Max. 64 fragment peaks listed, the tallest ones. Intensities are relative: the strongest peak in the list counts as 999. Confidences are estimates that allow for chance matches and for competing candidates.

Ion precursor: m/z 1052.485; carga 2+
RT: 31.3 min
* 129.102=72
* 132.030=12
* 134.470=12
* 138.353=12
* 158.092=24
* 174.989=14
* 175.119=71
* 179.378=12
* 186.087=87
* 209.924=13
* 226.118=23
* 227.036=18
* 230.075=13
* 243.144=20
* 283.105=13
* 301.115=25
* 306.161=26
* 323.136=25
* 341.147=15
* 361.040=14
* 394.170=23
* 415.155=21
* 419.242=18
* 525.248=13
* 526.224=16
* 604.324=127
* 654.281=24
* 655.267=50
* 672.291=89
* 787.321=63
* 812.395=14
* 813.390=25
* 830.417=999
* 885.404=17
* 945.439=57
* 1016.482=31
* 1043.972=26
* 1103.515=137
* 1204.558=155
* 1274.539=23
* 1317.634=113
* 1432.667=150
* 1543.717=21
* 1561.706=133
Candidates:
  NADNKEDLTSADPEGQIMR [0.99]
Modifications: none; Calculated mass: 2102.9539 Da; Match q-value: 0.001; Protein match: Glycophorin-binding protein 130 (GBP130, Q8I6U8); Species: Plasmodium falciparum; Residues the ladder does not order: N1-A2, P13-E14, G15-Q16
Peak assignments: 175.119 is y1 +R | 306.161 is y2 +M | 419.242 is y3 +I | 604.324 is y5 +GQ | 830.417 is y7 +PE | 945.439 is y8 +D | 1016.482 is y9 +A | 1103.515 is y10 +S | 1204.558 is y11 +T | 1317.634 is y12 +L | 1432.667 is y13 +D | 1561.706 is y14 +E | 186.087 is b2 +NA | 301.115 is b3 +D | 415.155 is b4 +N | 672.291 is b6 +KE | 787.321 is b7 +D | 1274.539 is b12 | 812.395 is y7-H2O | 813.390 is y7-NH3 | 1543.717 is y14-H2O | 283.105 is b3-H2O | 525.248 is b5-H2O | 526.224 is b5-NH3 | 654.281 is b6-H2O | 655.267 is b6-NH3 | 158.092 is a2 | 1043.972 is parent-NH3(2+) | 230.075 is int. DN | 243.144 is int. NK

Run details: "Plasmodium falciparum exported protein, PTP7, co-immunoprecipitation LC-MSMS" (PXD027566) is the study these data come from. Sample: Plasmodium falciparum 3D7. Trophozoite-infected RBCs lysed in 1% Triton X-100; GFP-Trap pull-down; on-bead elution with formic acid/trifluoroethanol, TCEP reduction, trypsin digestion; ESI LC-MS/MS on Q Exactive HF. Conditions of this sample: material: infected red blood cells, mid-trophozoite stage; genotype: PTP7-GFP endogenous tag; treatment: GFP-Trap pull-down of PTP7-GFP; time: mid-trophozoite stage; medium: RPMI 1640 with human serum and AlbuMAX II, human red blood cells; extract: co-immunoprecipitation eluate (GFP-Trap). The protease here was trypsin. Acquisition was done on Q Exactive HF.